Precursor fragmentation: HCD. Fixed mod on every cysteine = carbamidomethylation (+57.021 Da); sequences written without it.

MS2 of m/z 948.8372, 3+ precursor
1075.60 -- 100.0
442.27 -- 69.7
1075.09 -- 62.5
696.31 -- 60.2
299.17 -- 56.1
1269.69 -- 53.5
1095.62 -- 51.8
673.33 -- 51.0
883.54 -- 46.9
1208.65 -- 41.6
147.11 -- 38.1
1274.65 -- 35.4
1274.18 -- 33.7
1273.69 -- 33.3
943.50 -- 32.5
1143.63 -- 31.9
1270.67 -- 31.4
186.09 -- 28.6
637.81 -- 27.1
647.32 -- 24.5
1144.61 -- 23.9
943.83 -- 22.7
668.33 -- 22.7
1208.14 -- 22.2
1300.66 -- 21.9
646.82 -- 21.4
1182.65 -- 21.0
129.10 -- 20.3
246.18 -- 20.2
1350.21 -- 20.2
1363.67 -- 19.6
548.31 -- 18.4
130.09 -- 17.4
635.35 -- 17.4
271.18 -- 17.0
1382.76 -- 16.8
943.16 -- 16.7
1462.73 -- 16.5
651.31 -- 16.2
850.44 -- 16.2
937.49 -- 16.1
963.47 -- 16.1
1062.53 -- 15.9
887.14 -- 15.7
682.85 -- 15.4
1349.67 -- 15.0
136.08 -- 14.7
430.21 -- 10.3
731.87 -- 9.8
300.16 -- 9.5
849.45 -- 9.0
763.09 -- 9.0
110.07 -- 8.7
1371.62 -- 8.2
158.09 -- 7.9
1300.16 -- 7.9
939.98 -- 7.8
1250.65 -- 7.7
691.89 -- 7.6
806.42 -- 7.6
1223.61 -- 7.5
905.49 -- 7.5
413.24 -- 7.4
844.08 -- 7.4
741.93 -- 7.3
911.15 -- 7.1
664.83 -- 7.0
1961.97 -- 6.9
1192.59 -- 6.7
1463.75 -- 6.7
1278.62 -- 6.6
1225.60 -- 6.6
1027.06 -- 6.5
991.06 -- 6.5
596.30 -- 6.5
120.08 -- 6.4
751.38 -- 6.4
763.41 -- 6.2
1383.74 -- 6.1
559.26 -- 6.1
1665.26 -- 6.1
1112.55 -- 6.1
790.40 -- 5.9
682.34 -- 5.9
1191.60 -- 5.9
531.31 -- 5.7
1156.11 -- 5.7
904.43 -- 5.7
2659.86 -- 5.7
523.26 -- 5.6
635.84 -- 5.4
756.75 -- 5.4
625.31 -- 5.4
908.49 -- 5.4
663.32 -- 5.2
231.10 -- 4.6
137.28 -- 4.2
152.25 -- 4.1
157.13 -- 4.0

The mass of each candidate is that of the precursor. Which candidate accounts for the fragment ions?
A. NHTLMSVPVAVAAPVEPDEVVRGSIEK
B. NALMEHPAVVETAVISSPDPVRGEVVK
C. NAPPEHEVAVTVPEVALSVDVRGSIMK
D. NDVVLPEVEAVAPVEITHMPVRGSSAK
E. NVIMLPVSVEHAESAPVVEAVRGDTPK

B, namely NALMEHPAVVETAVISSPDPVRGEVVK. Matched b and y ions: 2 for A, 33 for B, 4 for C, 3 for D and 3 for E.

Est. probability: 99%
Peaks accounted for: 110.07 = immonium H | 129.10 = y1-H2O | 130.09 = y1-NH3 | 147.11 = y1 | 158.09 = a2 | 186.09 = b2 | 231.10 = int ET | 246.18 = y2 | 271.18 = a3 | 299.17 = b3 | 430.21 = b4 | 442.27 = y8++ | 523.26 = b10-NH3++ | 531.31 = y5 | 548.31 = y10++ | 559.26 = b5 | 596.30 = b11++ | 635.35 = y12++ | 637.81 = b12-H2O++ | 646.82 = b12++ | 647.32 = b12++ isotope | 673.33 = b13-H2O++ | 682.34 = b13++ | 691.89 = y13++ | 696.31 = b6 | 731.87 = b14++ | 849.45 = y24+++ | 883.54 = y8 | 887.14 = y25+++ | 943.16 = parent-NH3+++ | 943.50 = parent-NH3+++ isotope | 963.47 = b9 | 991.06 = y19++ | 1062.53 = b10 | 1075.09 = y21++ | 1075.60 = y21++ isotope | 1095.62 = y10 | 1143.63 = y22++ | 1182.65 = y11 | 1191.60 = b11 | 1208.14 = y23++ | 1208.65 = y23++ isotope | 1250.65 = b24++ | 1269.69 = y12 | 1300.16 = b25++ | 1300.66 = b25++ isotope | 1363.67 = b13 | 1382.76 = y13 | 1462.73 = b14 | 1961.97 = b19